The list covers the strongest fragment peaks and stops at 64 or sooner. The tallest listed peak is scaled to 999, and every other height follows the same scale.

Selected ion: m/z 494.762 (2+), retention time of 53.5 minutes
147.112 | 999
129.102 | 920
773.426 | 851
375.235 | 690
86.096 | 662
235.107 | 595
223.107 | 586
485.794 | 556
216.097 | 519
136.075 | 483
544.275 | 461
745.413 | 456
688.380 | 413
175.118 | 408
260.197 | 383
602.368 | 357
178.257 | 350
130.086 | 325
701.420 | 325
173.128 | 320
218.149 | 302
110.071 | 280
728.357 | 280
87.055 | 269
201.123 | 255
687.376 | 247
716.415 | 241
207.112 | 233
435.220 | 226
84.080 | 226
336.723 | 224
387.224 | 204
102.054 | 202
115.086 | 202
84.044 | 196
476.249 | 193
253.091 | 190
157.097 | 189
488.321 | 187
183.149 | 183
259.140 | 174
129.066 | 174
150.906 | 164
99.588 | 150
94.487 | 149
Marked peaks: 175.12 -> y1 | 375.24 -> y3 | 488.32 -> y4 | 602.37 -> y5 | 716.42 -> y6 | 773.43 -> y7 | 387.22 -> y7^2+ | 216.10 -> b2 | 86.10 -> immonium L/I | 87.06 -> immonium N
Top candidate: TNGNNISIR
Match probability: 0.99
Modifications: none
Calculated mass: 987.5098 Da

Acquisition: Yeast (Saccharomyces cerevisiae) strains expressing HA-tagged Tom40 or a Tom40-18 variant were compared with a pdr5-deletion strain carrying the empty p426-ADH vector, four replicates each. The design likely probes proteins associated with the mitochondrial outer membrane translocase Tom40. Recorded for this sample: organism: Saccharomyces cerevisiae. Digest: trypsin. Fragmentation method: HCD.